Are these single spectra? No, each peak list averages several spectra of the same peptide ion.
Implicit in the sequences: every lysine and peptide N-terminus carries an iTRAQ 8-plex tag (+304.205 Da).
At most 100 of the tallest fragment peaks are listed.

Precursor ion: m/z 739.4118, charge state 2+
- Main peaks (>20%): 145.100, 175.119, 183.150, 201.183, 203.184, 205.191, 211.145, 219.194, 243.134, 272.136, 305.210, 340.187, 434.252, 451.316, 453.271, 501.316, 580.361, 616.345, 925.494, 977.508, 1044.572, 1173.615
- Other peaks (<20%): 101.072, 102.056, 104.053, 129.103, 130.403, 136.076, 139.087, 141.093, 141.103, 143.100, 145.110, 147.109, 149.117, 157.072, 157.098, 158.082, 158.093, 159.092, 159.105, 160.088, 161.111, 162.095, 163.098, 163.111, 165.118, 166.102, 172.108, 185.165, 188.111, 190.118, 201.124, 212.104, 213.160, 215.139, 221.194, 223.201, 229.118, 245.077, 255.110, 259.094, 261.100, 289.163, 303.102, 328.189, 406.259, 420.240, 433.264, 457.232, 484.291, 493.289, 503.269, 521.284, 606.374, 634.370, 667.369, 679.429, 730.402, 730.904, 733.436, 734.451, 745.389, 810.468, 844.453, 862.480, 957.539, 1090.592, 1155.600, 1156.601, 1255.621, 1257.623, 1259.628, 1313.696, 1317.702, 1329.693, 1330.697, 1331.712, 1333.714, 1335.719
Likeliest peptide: ESLVEDLVNR
ID confidence: 99%
Runners-up: none
Modifications: only the fixed ones; Elemental formula: C56[13C]7H108N17[15N]O22; Share of listed intensity explained: 31%; Bonds covered: 9 of 9; Organism: Escherichia coli; Residues whose order the peaks leave open: none
Ions assigned:
ion	m/z
imm E	102.056
y_1-NH3	158.093
y_1	175.119
y_2-NH3	272.136
y_2	289.163
cleaved tag	305.210
int. DLV	328.189
a_1	406.259
b_1	434.252
int. LVED	457.232
y_4-NH3	484.291
a_2	493.289
y_4	501.316
b_2-H2O	503.269
b_2	521.284
a_3	606.374
y_5	616.345
b_3	634.370
precursor-H2O 2+	730.402
precursor-NH3 2+	730.904
b_4	733.436
b_4 isotope	734.451
y_6	745.389
y_7	844.453
b_5	862.480
y_8	957.539
b_6	977.508
y_9	1044.572
b_7	1090.592

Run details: Sample organism: Escherichia coli. Fragmentation: HCD.